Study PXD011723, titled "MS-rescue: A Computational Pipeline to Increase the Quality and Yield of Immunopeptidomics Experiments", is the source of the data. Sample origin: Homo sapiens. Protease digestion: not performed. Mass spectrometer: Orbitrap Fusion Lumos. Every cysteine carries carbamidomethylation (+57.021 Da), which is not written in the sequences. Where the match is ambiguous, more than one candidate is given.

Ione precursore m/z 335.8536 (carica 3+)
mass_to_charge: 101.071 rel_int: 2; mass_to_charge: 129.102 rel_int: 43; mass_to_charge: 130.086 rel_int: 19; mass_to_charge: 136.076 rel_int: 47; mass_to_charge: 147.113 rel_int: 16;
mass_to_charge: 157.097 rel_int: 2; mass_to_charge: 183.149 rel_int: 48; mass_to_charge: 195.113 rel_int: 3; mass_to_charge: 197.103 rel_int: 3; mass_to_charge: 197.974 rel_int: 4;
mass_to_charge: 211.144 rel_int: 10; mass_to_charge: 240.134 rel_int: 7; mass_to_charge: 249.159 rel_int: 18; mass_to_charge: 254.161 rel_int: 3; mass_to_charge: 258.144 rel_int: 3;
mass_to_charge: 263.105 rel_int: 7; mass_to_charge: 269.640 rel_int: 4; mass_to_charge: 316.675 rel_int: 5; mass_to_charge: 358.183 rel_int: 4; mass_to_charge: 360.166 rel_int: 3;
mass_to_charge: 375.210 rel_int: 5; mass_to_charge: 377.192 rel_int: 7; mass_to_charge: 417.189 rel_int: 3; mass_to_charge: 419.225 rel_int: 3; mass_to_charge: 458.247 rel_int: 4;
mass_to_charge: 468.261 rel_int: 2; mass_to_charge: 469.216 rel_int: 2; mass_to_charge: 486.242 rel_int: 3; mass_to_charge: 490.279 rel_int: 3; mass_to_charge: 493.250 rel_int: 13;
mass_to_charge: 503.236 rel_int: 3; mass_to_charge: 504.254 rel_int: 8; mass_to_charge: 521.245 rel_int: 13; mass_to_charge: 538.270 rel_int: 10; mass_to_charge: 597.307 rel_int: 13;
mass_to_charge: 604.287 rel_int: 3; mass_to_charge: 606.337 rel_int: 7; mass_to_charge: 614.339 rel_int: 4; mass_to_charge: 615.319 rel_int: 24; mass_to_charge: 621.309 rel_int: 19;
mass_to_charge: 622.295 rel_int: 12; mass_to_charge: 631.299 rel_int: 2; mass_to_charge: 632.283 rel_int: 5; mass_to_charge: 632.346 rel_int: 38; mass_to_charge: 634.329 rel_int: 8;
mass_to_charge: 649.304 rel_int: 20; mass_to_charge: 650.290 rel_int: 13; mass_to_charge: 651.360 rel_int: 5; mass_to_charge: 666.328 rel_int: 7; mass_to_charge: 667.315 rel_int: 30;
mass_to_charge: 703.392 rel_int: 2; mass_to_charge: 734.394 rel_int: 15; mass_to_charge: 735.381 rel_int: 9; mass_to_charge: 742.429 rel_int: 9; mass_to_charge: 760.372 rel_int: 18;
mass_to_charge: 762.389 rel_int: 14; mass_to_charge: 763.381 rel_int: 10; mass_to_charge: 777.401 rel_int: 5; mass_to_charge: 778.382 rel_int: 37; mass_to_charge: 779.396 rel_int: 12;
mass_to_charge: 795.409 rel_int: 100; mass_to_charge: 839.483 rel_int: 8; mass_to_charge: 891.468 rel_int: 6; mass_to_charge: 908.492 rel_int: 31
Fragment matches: 147.113 y1+, 419.225 y4+, 632.346 y6+, 316.675 y6++, 795.409 y7+, 908.492 y8+, 211.144 b2+, 129.102 y1-H2O+, 130.086 y1-NH3+, 258.144 y2-NH3+, 614.339 y6-H2O+, 615.319 y6-NH3+, 777.401 y7-H2O+, 778.382 y7-NH3+, 891.468 y8-NH3+, 183.149 a2+, 358.183 internal GRGS, 377.192 internal YGR, 490.279 internal LYGR, 101.071 imm Q, 136.076 imm Y
Leading candidate: PLYGRGSQK - 99%
Modifications: none
Chemical formula: C44H72N14O13
Theoretical neutral mass: 1004.5403 Da
Mass error: -1.3 ppm
Order not fixed by the main ion series: G4-R5, G6-Q8